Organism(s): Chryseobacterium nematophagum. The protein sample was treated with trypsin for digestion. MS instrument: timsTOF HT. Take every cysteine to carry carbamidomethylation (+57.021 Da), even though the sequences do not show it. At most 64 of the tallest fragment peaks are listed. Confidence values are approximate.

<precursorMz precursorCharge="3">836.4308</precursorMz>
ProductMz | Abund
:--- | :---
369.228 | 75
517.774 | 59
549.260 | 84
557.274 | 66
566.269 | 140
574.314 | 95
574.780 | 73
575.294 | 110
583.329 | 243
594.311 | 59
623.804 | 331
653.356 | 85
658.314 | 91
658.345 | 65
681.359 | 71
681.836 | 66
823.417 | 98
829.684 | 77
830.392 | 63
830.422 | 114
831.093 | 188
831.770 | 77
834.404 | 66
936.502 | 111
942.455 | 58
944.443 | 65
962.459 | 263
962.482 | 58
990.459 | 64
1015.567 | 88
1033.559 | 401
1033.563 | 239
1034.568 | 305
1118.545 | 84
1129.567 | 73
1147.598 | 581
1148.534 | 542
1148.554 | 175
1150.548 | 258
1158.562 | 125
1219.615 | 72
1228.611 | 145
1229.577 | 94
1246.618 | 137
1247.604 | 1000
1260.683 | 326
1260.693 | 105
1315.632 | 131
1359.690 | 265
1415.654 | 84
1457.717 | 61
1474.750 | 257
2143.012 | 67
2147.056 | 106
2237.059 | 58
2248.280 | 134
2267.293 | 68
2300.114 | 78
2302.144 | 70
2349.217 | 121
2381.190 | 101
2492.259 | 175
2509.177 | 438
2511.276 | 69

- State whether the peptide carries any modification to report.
  Yes, record deamidation on N6.

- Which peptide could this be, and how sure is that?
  {"SAFDKN(+0.98)GIQWVINPLDEFALTK": "90%"}

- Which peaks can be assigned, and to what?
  {"b5": 549.260, "b10-NH3²⁺": 566.269, "y10²⁺": 574.314, "b10²⁺": 574.780, "y7": 823.417, "p-H2O³⁺": 830.422, "b8": 834.404, "y8": 936.502, "b9-H2O": 944.443, "b9": 962.459, "y9": 1033.559, "y9 iso1": 1034.568, "y10-H2O": 1129.567, "y10": 1147.598, "b10": 1148.534, "a11": 1219.615, "b11-H2O": 1229.577, "b11": 1247.604, "y11": 1260.683, "b13-NH3": 1457.717, "b13": 1474.750, "b19": 2147.056, "y20": 2349.217}